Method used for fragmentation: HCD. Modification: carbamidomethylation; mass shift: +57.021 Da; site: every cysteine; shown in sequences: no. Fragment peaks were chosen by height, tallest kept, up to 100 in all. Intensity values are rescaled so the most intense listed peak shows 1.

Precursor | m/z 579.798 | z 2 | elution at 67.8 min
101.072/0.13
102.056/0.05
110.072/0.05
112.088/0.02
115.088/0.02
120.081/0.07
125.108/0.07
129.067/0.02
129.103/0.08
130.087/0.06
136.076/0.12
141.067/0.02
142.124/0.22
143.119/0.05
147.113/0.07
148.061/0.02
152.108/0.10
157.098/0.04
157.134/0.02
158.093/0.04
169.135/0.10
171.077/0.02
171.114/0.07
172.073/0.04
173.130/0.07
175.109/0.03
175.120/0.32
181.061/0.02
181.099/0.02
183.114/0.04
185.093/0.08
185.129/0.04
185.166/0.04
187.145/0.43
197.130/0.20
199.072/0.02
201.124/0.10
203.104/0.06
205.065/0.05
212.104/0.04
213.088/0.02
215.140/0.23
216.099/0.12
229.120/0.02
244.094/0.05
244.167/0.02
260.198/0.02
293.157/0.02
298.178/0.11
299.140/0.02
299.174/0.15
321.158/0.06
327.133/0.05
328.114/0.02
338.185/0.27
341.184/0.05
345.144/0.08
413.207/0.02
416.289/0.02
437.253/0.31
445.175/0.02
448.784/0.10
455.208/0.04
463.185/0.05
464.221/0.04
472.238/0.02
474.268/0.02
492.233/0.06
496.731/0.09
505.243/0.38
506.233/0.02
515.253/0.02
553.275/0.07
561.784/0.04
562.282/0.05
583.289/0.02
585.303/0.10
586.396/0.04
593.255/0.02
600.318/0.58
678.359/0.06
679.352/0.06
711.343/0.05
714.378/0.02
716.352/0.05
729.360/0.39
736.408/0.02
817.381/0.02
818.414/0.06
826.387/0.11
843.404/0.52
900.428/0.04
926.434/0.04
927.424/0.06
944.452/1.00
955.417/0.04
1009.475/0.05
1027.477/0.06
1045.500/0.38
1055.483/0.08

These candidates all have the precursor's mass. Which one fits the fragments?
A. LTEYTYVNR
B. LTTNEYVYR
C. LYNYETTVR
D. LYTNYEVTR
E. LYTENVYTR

B, sequence LTTNEYVYR. b and y ions matched to peaks: 4 for A, 9 for B, 2 for C, 2 for D and 2 for E.

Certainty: firm, 99%
Annotated peaks: 175.120 y(1) | 338.185 y(2) | 437.253 y(3) | 600.318 y(4) | 729.360 y(5) | 843.404 y(6) | 944.452 y(7) | 1045.500 y(8) | 215.140 b(2) | 158.093 y(1)-NH3 | 321.158 y(2)-NH3 | 583.289 y(4)-NH3 | 926.434 y(7)-H2O | 927.424 y(7)-NH3 | 464.221 y(7)-NH3++ | 197.130 b(2)-H2O | 298.178 b(3)-H2O | 413.207 b(4)-NH3 | 187.145 a(2) | 175.109 internal-TT-CO | 185.093 internal-TT-H2O | 203.104 internal-TT | 216.099 internal-TN | 244.094 internal-NE | 327.133 internal-TNE-H2O | 345.144 internal-TNE | 102.056 immonium E | 112.088 immonium R-NH3 | 136.076 immonium Y